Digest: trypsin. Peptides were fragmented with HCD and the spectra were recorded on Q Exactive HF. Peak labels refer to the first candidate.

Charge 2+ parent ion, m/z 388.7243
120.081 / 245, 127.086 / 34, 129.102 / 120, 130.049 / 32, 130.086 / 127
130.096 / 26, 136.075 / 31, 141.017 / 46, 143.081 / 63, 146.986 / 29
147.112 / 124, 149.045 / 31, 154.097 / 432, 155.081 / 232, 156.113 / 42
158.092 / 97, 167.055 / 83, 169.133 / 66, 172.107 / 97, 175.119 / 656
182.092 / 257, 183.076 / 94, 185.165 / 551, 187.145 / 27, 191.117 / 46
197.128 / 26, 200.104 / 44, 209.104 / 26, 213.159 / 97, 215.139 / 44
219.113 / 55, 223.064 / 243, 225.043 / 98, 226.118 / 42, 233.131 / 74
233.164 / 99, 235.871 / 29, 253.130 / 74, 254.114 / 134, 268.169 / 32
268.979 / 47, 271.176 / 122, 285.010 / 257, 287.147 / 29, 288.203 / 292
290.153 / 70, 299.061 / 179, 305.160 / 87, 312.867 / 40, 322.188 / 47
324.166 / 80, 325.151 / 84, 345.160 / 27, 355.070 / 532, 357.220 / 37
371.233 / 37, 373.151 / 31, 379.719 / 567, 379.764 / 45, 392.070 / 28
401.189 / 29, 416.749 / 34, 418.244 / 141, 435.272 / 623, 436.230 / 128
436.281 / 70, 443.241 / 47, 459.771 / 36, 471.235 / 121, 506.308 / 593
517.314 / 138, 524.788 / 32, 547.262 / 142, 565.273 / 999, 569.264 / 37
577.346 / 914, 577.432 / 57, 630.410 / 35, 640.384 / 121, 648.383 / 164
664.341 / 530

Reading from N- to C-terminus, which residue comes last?
Residue: arginine (R).

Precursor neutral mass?
From (m/z − 1.00728) × 2 we get 775.434 Da.

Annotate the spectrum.
| m/z | ion |
|---|---|
| 175.119 | y1 +R |
| 288.203 | y2 +I |
| 435.272 | y3 +F |
| 506.308 | y4 +A |
| 577.346 | y5 +A |
| 648.383 | y6 +A |
| 200.104 | b2 +QA |
| 158.092 | y1-NH3 |
| 271.176 | y2-NH3 |
| 418.244 | y3-NH3 |
| 182.092 | b2-H2O |
| 183.076 | b2-NH3 |
| 253.130 | b3-H2O |
| 254.114 | b3-NH3 |
| 324.166 | b4-H2O |
| 325.151 | b4-NH3 |
| 471.235 | b5-H2O |
| 172.107 | a2 |
| 379.719 | prec-H2O^2 |
| 143.081 | internal AA |
| 191.117 | internal AF-CO |
| 219.113 | internal AF |
| 290.153 | internal AAF |
| 120.081 | imm(F) |

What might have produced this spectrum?
QAAAFIR (0.99)

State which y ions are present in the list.
y1, y2, y3, y4, y5 and y6.

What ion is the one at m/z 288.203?
Ion: y2. m/z: 288.203. Corresponds to the last 2 residues (IR), charge 1+.